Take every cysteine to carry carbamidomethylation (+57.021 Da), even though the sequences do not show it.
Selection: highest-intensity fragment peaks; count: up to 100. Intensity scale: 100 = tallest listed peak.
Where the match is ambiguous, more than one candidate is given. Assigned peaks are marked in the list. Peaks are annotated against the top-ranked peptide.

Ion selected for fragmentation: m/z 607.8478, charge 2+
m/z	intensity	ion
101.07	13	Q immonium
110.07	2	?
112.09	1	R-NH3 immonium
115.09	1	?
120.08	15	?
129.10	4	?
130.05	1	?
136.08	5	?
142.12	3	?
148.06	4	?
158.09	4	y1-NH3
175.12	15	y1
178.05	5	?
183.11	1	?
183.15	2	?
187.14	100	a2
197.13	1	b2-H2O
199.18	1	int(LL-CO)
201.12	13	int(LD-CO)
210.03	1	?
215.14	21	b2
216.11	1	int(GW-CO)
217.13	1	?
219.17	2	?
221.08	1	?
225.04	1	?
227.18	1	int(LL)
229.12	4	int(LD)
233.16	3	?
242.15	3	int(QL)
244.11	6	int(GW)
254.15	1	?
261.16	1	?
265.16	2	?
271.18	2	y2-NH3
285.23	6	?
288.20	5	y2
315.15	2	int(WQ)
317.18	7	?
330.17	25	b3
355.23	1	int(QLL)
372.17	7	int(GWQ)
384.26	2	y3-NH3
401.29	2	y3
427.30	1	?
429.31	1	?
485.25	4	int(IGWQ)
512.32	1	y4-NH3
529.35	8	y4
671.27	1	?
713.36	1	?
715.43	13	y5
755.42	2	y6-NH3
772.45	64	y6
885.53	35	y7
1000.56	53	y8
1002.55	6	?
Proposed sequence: TLDIGWQLLR
Probability: 0.99
PTMs: none
Chemical formula: C56H91N15O15
Mass error: -0.7 ppm
Share of listed intensity explained: 83%
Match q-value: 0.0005
From protein: V-type proton ATPase subunit B, brain isoform (Atp6v1b2, P62814)
Peptide ends: one end was not made by the enzyme
Residues the ladder does not order: T1-L2

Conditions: Organism: Mus musculus. The digest was prepared with trypsin. Spectrometer: Q Exactive HF.